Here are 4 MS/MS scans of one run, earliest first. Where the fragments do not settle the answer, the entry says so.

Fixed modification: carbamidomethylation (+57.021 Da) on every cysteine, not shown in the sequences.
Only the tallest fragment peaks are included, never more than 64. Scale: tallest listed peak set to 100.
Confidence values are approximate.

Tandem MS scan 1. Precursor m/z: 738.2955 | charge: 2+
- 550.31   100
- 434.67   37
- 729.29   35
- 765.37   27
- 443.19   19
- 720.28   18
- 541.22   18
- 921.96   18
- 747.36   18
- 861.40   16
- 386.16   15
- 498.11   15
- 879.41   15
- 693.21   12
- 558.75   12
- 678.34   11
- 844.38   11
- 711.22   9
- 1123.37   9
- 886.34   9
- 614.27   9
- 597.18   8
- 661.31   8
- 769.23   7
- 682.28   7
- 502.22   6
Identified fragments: y(5) 678.34; y(6) 765.37; y(7) 879.41; b(4) 498.11; b(5) 597.18; b(6) 711.22; y(5)-NH3 661.31; y(6)-H2O 747.36; y(7)-H2O 861.40; b(6)-H2O 693.21; precursor-H2O 2+ 729.29
ID: DDENVNSQPFMR, carrying an aluminium ion in place of three protons (+23.958 Da) at an undetermined site
Confidence in the match: toss-up, 40%
Also possible: something else - toss-up, 60%

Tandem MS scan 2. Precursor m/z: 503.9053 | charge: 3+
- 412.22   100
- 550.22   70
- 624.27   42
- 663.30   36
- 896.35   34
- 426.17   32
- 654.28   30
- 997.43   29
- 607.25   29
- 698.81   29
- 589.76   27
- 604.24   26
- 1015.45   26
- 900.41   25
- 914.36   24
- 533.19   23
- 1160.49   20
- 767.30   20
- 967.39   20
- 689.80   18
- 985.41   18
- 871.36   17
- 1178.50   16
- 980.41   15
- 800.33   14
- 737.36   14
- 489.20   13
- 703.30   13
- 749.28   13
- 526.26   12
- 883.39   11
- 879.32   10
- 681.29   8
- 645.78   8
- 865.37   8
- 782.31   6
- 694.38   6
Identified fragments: no assignments
ID: none found

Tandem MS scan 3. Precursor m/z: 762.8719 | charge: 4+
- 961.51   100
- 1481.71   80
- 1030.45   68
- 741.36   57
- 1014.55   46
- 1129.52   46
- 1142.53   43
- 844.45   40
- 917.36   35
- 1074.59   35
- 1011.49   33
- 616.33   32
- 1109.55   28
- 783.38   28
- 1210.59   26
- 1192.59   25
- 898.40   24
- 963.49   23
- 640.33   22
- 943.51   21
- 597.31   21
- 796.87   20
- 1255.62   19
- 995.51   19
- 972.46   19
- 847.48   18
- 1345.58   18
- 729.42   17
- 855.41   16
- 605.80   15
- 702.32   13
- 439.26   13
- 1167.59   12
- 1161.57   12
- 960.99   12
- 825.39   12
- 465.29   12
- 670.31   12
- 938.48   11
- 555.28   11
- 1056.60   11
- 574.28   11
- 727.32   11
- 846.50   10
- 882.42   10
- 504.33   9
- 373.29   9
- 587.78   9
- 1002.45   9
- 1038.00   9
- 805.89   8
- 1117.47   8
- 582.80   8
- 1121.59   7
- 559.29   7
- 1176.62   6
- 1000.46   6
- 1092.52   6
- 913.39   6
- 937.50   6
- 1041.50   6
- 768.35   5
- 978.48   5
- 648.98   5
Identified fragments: y(5) 597.31; y(7) 783.38; y(8) 898.40; y(9) 1011.49; y(10) 1142.53; y(11) 1255.62; y(13) 1481.71; y(13) 2+ 741.36; y(14) 2+ 805.89; y(15) 2+ 855.41; b(9) 917.36; b(10) 1030.45; b(11) 1129.52; y(14)-H2O 2+ 796.87; a(10) 1002.45; internal PIVE 439.26
ID: YAAISQDSGLVPIVEPEIMLDGEHGIDR and an aluminium ion in place of three protons (+23.958 Da), position not fixed by the fragments
Confidence in the match: toss-up, 40%
Also possible: something else - toss-up, 60%

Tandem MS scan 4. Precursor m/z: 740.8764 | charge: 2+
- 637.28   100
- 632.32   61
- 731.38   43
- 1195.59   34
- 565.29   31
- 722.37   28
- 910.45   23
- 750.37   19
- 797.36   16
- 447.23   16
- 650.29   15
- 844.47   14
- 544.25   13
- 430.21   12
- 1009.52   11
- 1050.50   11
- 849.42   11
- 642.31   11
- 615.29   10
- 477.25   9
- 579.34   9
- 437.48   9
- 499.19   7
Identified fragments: y(3) 447.23; y(5) 632.32; y(6) 731.38; y(7) 844.47; b(6) 637.28; b(7) 750.37; b(8) 849.42; y(3)-NH3 430.21; y(4)-NH3 544.25; y(5)-NH3 615.29; a(7) 722.37
ID: VVDLADIVANNWK and an aluminium ion in place of three protons (+23.958 Da), position not fixed by the fragments
Confidence in the match: toss-up, 40%
Also possible: something else - toss-up, 60%

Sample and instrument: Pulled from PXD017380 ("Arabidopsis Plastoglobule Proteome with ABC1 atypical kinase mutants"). The sample comes from Arabidopsis thaliana. The sample: strain: Col-0; time: 2.5 weeks growth; medium: soil, 16 hour photoperiod. Digest: trypsin. Run on Q Exactive.